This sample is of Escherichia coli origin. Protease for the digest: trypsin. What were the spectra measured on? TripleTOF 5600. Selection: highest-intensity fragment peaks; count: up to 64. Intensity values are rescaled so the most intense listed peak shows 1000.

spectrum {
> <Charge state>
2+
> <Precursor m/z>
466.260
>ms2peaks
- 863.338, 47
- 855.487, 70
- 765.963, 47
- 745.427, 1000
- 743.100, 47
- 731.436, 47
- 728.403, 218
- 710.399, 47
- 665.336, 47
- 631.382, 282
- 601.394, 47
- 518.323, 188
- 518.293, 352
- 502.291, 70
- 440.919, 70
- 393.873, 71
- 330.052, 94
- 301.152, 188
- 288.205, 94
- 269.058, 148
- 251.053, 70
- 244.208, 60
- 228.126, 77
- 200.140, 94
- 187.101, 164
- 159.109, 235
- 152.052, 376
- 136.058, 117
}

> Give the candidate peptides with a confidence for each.
SVNITELR
Est. probability: 90%
Could also be: nothing close

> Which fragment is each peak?
288.205 -> y2, 301.152 -> b3, 518.293 -> y4, 631.382 -> y5, 728.403 -> y6-NH3, 745.427 -> y6

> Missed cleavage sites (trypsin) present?
Zero.

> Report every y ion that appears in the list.
y2, y4, y5 and y6.